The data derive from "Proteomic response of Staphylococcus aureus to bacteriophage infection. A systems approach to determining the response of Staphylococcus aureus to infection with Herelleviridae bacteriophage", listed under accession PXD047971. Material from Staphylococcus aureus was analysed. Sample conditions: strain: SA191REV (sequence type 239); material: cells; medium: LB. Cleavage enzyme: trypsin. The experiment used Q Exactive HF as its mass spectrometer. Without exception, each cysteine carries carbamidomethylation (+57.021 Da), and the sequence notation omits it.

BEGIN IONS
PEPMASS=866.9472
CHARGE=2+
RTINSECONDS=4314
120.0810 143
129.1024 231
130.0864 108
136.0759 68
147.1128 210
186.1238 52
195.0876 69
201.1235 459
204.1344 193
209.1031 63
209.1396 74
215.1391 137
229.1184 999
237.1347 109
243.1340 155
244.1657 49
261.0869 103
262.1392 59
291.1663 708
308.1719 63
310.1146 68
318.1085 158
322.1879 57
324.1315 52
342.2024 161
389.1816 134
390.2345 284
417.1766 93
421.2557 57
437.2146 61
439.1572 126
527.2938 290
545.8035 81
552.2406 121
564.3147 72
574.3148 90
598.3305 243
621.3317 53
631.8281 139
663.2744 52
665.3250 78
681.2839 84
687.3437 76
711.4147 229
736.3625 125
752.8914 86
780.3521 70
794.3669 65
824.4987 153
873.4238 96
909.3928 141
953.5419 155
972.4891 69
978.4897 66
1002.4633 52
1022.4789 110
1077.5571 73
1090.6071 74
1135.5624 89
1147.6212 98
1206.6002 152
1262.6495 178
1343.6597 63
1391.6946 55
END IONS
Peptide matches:
- VELEN(deam)GHEILAHVSGK [99%]
Mods: deamidation on N5
Precursor error: +0.4 ppm
Intensity explained: 80%
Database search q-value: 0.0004
From protein: Translation initiation factor IF-1 (infA, P65118)
Location: 24-39
Taxon: Staphylococcus aureus
Precursor neutral mass: 1731.880 Da
Residues whose order the peaks leave open: V1-E2
Peak identities: 147.1128 (y1 +K), 204.1344 (y2 +G), 291.1663 (y3 +S), 390.2345 (y4 +V), 527.2938 (y5 +H), 598.3305 (y6 +A), 711.4147 (y7 +L), 824.4987 (y8 +I), 953.5419 (y9 +E), 1090.6071 (y10 +H), 545.8035 (y10^2), 1147.6212 (y11 +G), 574.3148 (y11^2), 1262.6495 (y12 +N(deam)), 631.8281 (y12^2), 1391.6946 (y13 +E), 752.8914 (y14^2 +L), 229.1184 (b2 +VE), 342.2024 (b3 +L), 780.3521 (b7), 909.3928 (b8 +E), 1022.4789 (b9 +I), 1135.5624 (b10 +L), 1206.6002 (b11 +A), 1343.6597 (b12 +H), 129.1024 (y1-H2O), 130.0864 (y1-NH3), 186.1238 (y2-H2O), 687.3437 (y13-H2O^2), 201.1235 (a2), 195.0876 (int GH), 209.1031 (int AH), 209.1396 (int HV-CO), 215.1391 (int EL-CO), 237.1347 (int HV), 243.1340 (int EL), 308.1719 (int AHV), 310.1146 (int N(deam)GH), 322.1879 (int LAH), 324.1315 (int GHE), 421.2557 (int LAHV), 437.2146 (int GHEI), 439.1572 (int EN(deam)GH)